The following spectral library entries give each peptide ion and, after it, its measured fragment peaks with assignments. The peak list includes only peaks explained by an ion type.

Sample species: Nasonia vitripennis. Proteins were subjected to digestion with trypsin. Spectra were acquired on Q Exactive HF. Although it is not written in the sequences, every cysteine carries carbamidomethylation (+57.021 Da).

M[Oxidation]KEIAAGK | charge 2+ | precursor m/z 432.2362
[
84.081 / 440 <imm(K-NH3)>
86.097 / 120 <imm(L/I)>
129.102 / 1000 <y1-H2O>
130.087 / 224 <y1-NH3>
147.113 / 353 <y1>
186.123 / 166 <y2-H2O>
204.134 / 508 <y2>
212.139 / 310 <b2-CH4SO>
259.112 / 37 <b2-NH3>
275.171 / 275 <y3>
276.139 / 183 <b2>
341.181 / 41 <b3-CH4SO>
346.208 / 299 <y4>
400.237 / 824 <p-CH4SO++>
405.179 / 107 <b3>
459.292 / 337 <y5>
570.326 / 111 <y6-H2O>
588.335 / 572 <y6>
716.430 / 42 <y7>
]
Assignment confidence: 99%

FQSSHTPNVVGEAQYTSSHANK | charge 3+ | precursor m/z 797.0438
[
187.071 / 151 <internal GE>
261.154 / 167 <y2>
276.131 / 195 <b2>
332.190 / 97 <y3>
450.202 / 374 <b4>
491.222 / 82 <b9-NH3++>
499.737 / 318 <b9++>
509.727 / 182 <y9-NH3++>
556.273 / 208 <y5>
642.309 / 123 <b12++>
643.316 / 459 <y6>
646.788 / 154 <y12++>
688.307 / 428 <b6>
696.340 / 83 <y13++>
744.366 / 741 <y7>
791.365 / 90 <p-NH3+++>
890.396 / 90 <y8-NH3>
899.396 / 487 <b8>
907.425 / 1000 <y8>
970.460 / 91 <y18++>
981.434 / 303 <b9-NH3>
998.465 / 833 <b9>
1018.455 / 282 <y9-NH3>
1035.482 / 505 <y9>
1097.534 / 442 <b10>
1106.518 / 526 <y10>
1275.542 / 225 <y12-NH3>
1292.582 / 891 <y12>
1391.641 / 212 <y13>
]
Assignment confidence: 99%

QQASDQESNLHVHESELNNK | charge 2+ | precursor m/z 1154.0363
[
240.098 / 34 <b2-NH3>
257.125 / 24 <b2>
261.154 / 32 <y2>
311.135 / 66 <b3-NH3>
358.166 / 24 <y3-NH3>
375.198 / 76 <y3>
488.279 / 73 <y4>
512.206 / 37 <b5-H2O>
704.357 / 115 <y6>
770.296 / 32 <b7-NH3>
833.399 / 106 <y7>
880.914 / 28 <y15-NH3++>
889.419 / 30 <y15++>
889.922 / 61 <y15++ iso1>
953.415 / 27 <y8-NH3>
970.455 / 274 <y8>
990.443 / 31 <y17++>
1025.981 / 28 <y18++>
1069.524 / 110 <y9>
1072.461 / 29 <b19-NH3++>
1081.479 / 69 <y19-NH3++>
1084.451 / 26 <b10-NH3>
1145.523 / 1000 <p-NH3++>
1206.587 / 118 <y10>
1220.529 / 23 <b11-H2O>
1221.518 / 95 <b11-NH3>
1320.601 / 70 <b12-NH3>
1337.618 / 38 <b12>
1433.693 / 38 <y12>
1457.660 / 27 <b13-NH3>
1520.749 / 76 <y13>
1586.660 / 69 <b14-NH3>
1649.795 / 26 <y14>
1915.839 / 25 <b17-NH3>
2050.966 / 23 <y18>
]
Assignment confidence: 99%

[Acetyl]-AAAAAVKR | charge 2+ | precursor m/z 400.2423
[
72.081 / 648 <imm(V)>
84.081 / 531 <imm(K-NH3)>
86.060 / 83 <a1>
114.055 / 186 <b1>
157.097 / 54 <a2>
175.119 / 463 <y1>
185.092 / 1000 <b2>
214.119 / 104 <internal AAA>
228.135 / 96 <a3>
237.164 / 48 <y4++>
242.150 / 53 <internal AAV>
256.128 / 501 <b3>
272.681 / 388 <y5++>
303.216 / 119 <y2>
308.200 / 450 <y6++>
327.166 / 145 <b4>
343.718 / 464 <y7++>
391.237 / 107 <p-H2O++>
402.282 / 203 <y3>
473.318 / 579 <y4>
544.355 / 684 <y5>
615.396 / 198 <y6>
686.432 / 49 <y7>
]
Assignment confidence: 99%

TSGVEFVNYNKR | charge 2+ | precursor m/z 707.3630
[
129.102 / 705 <internal GV-CO>
157.097 / 135 <internal GV>
161.092 / 201 <a2>
171.076 / 107 <b2-H2O>
175.118 / 523 <y1>
189.086 / 209 <b2>
228.097 / 525 <b3-H2O>
244.130 / 91 <internal SGV>
246.107 / 545 <b3>
286.139 / 106 <internal GVE>
317.181 / 485 <a4>
345.176 / 239 <b4>
417.255 / 120 <y3>
456.210 / 112 <b5-H2O>
470.752 / 97 <y7++>
474.220 / 113 <b5>
526.269 / 107 <y8-H2O++>
535.273 / 199 <y8++>
580.319 / 198 <y4>
584.810 / 110 <y9++>
613.318 / 283 <y10++>
656.836 / 193 <y11++>
694.362 / 667 <y5>
698.349 / 142 <p-H2O++>
698.844 / 195 <p-NH3++>
793.430 / 572 <y6>
940.498 / 808 <y7>
1052.513 / 118 <y8-NH3>
1069.540 / 1000 <y8>
1225.630 / 180 <y10>
]
Assignment confidence: 99%

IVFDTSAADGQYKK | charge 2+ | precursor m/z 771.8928
[
120.081 / 590 <imm(F)>
129.102 / 617 <y1-H2O>
130.086 / 67 <y1-NH3>
136.076 / 283 <imm(Y)>
147.113 / 159 <y1>
185.165 / 1000 <a2>
213.159 / 835 <b2>
263.103 / 65 <internal FD>
275.207 / 65 <y2>
438.268 / 58 <y3>
475.253 / 48 <b4>
534.767 / 97 <y10++>
623.353 / 351 <y5>
656.806 / 90 <y12-H2O++>
665.817 / 355 <y12++>
715.352 / 88 <y13++>
738.374 / 165 <y6>
809.414 / 298 <y7>
880.454 / 333 <y8>
967.482 / 406 <y9>
1068.530 / 445 <y10>
1183.562 / 389 <y11>
1312.630 / 81 <y12-H2O>
1330.624 / 707 <y12>
]
Assignment confidence: 99%